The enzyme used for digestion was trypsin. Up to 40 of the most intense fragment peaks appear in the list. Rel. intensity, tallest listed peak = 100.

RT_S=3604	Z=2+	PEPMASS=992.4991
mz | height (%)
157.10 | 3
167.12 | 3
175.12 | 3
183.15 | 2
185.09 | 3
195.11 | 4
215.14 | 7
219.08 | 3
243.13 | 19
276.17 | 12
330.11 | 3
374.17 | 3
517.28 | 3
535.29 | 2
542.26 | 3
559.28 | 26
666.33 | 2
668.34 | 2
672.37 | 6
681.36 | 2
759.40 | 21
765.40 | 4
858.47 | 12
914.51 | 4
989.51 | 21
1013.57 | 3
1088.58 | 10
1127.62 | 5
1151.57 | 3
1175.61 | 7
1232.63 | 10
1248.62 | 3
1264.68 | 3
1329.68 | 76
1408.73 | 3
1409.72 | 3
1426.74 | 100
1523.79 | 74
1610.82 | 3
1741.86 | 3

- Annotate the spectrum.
  y1 +R at 175.12, y2 +T at 276.17, y5 +PGE at 559.28, y6 +L at 672.37, y7 +S at 759.40, y8 +V at 858.47, y9 +M at 989.51, y10 +V at 1088.58, y11 +S at 1175.61, y12 +G at 1232.63, y13 +P at 1329.68, y14 +P at 1426.74, y15 +P at 1523.79, y16 +S at 1610.82, y17 +M at 1741.86, b2 +IE at 243.13, b3 +M at 374.17, y5-NH3 at 542.26, y14-H2O at 1408.73, y14-NH3 at 1409.72, a2 at 215.14, int. SP-CO at 157.10, int. PP-CO at 167.12, int. SP at 185.09, int. PP at 195.11, int. MS at 219.08, int. PPPGSV at 535.29

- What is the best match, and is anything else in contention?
  IEMSPPPGSVMVSLPGETR
Estimated probability: 99%
Likely interfering peptide: ESLQNDDEEGENIEKEDEDEEVEHNVEQAIINAR [z=4] - y8 at 914.51, y9 at 1013.57, y10 at 1127.62, y11 at 1264.68